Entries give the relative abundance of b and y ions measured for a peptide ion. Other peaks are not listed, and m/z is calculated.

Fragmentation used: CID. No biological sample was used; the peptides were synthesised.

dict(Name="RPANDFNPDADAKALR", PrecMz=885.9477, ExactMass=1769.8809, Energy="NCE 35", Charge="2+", peaks=[
    (254.161,2,"b2+"),
    (359.240,2,"y3+"),
    (439.241,3,"b4+"),
    (487.335,2,"y4+"),
    (535.783,6,"y10++"),
    (554.268,47,"b5+"),
    (558.372,100,"y5+"),
    (607.265,1,"b11++"),
    (642.784,1,"b12++"),
    (673.399,2,"y6+"),
    (701.337,3,"b6+"),
    (723.852,2,"y13++"),
    (742.350,4,"b14++"),
    (744.436,77,"y7+"),
    (798.892,6,"b15++"),
    (807.897,6,"y15++"),
    (815.379,10,"b7+"),
    (859.463,4,"y8+"),
    (912.432,2,"b8+"),
    (956.516,11,"y9+"),
    (1027.459,75,"b9+"),
    (1070.559,4,"y10+"),
    (1098.496,4,"b10+"),
    (1213.523,85,"b11+"),
    (1217.627,72,"y11+"),
    (1284.560,5,"b12+"),
    (1332.654,3,"y12+"),
    (1412.655,2,"b13+"),
    (1446.697,2,"y13+"),
    (1483.692,1,"b14+"),
    (1517.734,11,"y14+"),
    (1596.776,8,"b15+"),
    (1614.787,8,"y15+")
])

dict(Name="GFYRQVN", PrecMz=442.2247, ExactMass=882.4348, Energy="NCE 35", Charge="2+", peaks=[
    (133.061,19,"y1+"),
    (205.097,14,"b2+"),
    (232.129,4,"y2+"),
    (326.664,3,"b5++"),
    (340.180,7,"y5++"),
    (360.188,3,"y3+"),
    (368.160,6,"b3+"),
    (376.198,24,"b6++"),
    (413.714,6,"y6++"),
    (516.289,13,"y4+"),
    (524.262,4,"b4+"),
    (652.320,11,"b5+"),
    (679.352,48,"y5+"),
    (751.389,100,"b6+")
])

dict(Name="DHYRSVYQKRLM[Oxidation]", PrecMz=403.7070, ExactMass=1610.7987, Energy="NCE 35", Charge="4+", peaks=[
    (166.053,4,"y1+"),
    (253.093,18,"b2+"),
    (279.137,4,"y2+"),
    (286.632,4,"b4++"),
    (379.683,9,"b6++"),
    (393.196,1,"b9+++"),
    (416.156,1,"b3+"),
    (427.731,6,"y6++"),
    (435.238,10,"y3+"),
    (445.230,13,"b10+++"),
    (453.912,100,"y10+++"),
    (461.214,19,"b7++"),
    (477.266,10,"y7++"),
    (482.925,28,"b11+++"),
    (499.598,5,"y11+++"),
    (520.781,6,"y8++"),
    (525.244,4,"b8++"),
    (563.333,6,"y4+"),
    (758.358,1,"b6+")
])

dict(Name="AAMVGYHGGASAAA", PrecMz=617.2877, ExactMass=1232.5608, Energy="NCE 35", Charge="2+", peaks=[
    (232.129,2,"y3+"),
    (274.122,3,"b3+"),
    (373.190,3,"b4+"),
    (430.212,2,"b5+"),
    (458.211,1,"b10++"),
    (501.727,5,"b11++"),
    (504.241,2,"y7+"),
    (537.245,43,"b12++"),
    (546.251,13,"y12++"),
    (572.764,100,"b13++"),
    (581.769,5,"y13++"),
    (593.275,3,"b6+"),
    (641.300,2,"y8+"),
    (730.334,2,"b7+"),
    (804.363,3,"y9+"),
    (844.377,2,"b9+"),
    (861.385,13,"y10+"),
    (960.453,4,"y11+"),
    (1002.446,7,"b11+"),
    (1073.483,16,"b12+")
])

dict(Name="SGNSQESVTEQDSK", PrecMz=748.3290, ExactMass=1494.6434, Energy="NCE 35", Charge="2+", peaks=[
    (234.145,10,"y2+"),
    (346.136,4,"b4+"),
    (349.172,27,"y3+"),
    (474.194,13,"b5+"),
    (477.230,24,"y4+"),
    (603.237,14,"b6+"),
    (606.273,26,"y5+"),
    (619.281,5,"y11++"),
    (676.302,8,"y12++"),
    (690.269,5,"b7+"),
    (707.321,100,"y6+"),
    (789.337,22,"b8+"),
    (806.389,17,"y7+"),
    (890.385,8,"b9+"),
    (893.421,72,"y8+"),
    (1019.428,16,"b10+"),
    (1022.464,55,"y9+"),
    (1147.486,27,"b11+"),
    (1150.522,10,"y10+"),
    (1237.554,18,"y11+"),
    (1262.513,34,"b12+"),
    (1349.545,7,"b13+")
])

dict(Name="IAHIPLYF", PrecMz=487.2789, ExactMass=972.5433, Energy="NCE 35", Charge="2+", peaks=[
    (166.086,38,"y1+"),
    (322.187,4,"b3+"),
    (323.208,1,"b6++"),
    (329.150,37,"y2+"),
    (404.739,36,"b7++"),
    (435.271,20,"b4+"),
    (532.324,2,"b5+"),
    (539.286,15,"y4+"),
    (645.408,43,"b6+"),
    (808.472,100,"b7+")
])

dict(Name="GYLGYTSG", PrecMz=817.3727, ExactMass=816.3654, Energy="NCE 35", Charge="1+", peaks=[
    (264.119,3,"y3+"),
    (334.176,4,"b3+"),
    (391.198,14,"b4+"),
    (427.182,4,"y4+"),
    (484.204,14,"y5+"),
    (554.261,91,"b5+"),
    (597.288,49,"y6+"),
    (655.309,100,"b6+"),
    (742.341,90,"b7+")
])

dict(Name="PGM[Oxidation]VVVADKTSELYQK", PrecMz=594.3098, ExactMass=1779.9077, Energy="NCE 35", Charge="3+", peaks=[
    (219.621,4,"y3++"),
    (275.171,5,"y2+"),
    (302.117,24,"b3+"),
    (401.185,35,"b4+"),
    (434.724,7,"y7++"),
    (438.235,16,"y3+"),
    (457.244,2,"b9++"),
    (498.772,62,"y8++"),
    (500.254,47,"b5+"),
    (507.768,16,"b10++"),
    (551.319,35,"y4+"),
    (556.285,11,"y9++"),
    (599.322,22,"b6+"),
    (615.805,5,"b12++"),
    (641.338,53,"y11++"),
    (670.359,20,"b7+"),
    (672.347,13,"b13++"),
    (680.361,18,"y5+"),
    (690.872,42,"y12++"),
    (740.406,76,"y13++"),
    (753.879,7,"b14++"),
    (767.393,55,"y6+"),
    (785.386,31,"b8+"),
    (813.924,55,"y14++"),
    (817.908,13,"b15++"),
    (842.435,100,"y15++"),
    (868.441,76,"y7+"),
    (913.481,15,"b9+"),
    (996.536,7,"y8+"),
    (1111.563,5,"y9+"),
    (1182.600,5,"y10+"),
    (1281.668,4,"y11+")
])

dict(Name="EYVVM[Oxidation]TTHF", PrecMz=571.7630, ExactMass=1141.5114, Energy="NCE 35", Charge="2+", peaks=[
    (166.086,3,"y1+"),
    (293.113,13,"b2+"),
    (303.145,13,"y2+"),
    (376.176,27,"y6++"),
    (392.182,10,"b3+"),
    (404.193,12,"y3+"),
    (425.710,31,"y7++"),
    (489.223,7,"b8++"),
    (491.250,4,"b4+"),
    (505.241,69,"y4+"),
    (507.242,2,"y8++"),
    (638.285,4,"b5+"),
    (652.276,100,"y5+"),
    (751.344,74,"y6+"),
    (840.381,3,"b7+"),
    (850.413,26,"y7+"),
    (977.440,2,"b8+")
])

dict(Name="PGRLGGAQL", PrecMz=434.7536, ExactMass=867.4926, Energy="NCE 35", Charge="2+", peaks=[
    (132.102,2,"y1+"),
    (260.160,3,"y2+"),
    (305.177,7,"b7++"),
    (311.183,6,"b3+"),
    (369.206,100,"b8++"),
    (424.267,4,"b4+"),
    (481.288,4,"b5+"),
    (538.310,5,"b6+"),
    (558.325,2,"y6+"),
    (609.347,25,"b7+"),
    (714.426,1,"y7+"),
    (737.405,15,"b8+"),
    (771.447,4,"y8+")
])

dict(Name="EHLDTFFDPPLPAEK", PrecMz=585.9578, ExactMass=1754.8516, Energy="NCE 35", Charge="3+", peaks=[
    (327.695,3,"y6++"),
    (376.221,100,"y7++"),
    (433.735,23,"y8++"),
    (444.245,6,"y4+"),
    (445.706,8,"b7++"),
    (495.220,1,"b4+"),
    (503.219,47,"b8++"),
    (507.269,7,"y9++"),
    (551.746,21,"b9++"),
    (557.329,2,"y5+"),
    (596.267,1,"b5+"),
    (654.382,25,"y6+"),
    (656.814,5,"b11++"),
    (743.336,19,"b6+"),
    (745.382,1,"y13++"),
    (751.435,41,"y7+"),
    (805.380,5,"b14++"),
    (866.462,12,"y8+"),
    (890.404,16,"b7+"),
    (1005.431,39,"b8+"),
    (1013.530,1,"y9+")
])

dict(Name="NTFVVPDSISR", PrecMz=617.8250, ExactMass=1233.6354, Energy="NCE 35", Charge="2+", peaks=[
    (216.098,8,"b2+"),
    (363.166,24,"b3+"),
    (462.235,37,"b4+"),
    (510.280,11,"y9++"),
    (560.803,2,"y10++"),
    (561.303,44,"b5+"),
    (577.294,1,"y5+"),
    (674.347,100,"y6+"),
    (773.383,69,"b7+"),
    (872.484,50,"y8+"),
    (973.499,1,"b9+"),
    (1019.552,28,"y9+")
])

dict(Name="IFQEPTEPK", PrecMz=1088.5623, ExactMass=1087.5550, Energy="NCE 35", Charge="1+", peaks=[
    (389.218,5,"b3+"),
    (474.256,2,"y4+"),
    (518.261,15,"b4+"),
    (571.309,100,"y5+"),
    (615.314,2,"b5+"),
    (700.351,13,"y6+"),
    (716.361,10,"b6+"),
    (828.410,18,"y7+"),
    (845.404,64,"b7+"),
    (942.457,1,"b8+"),
    (975.478,8,"y8+")
])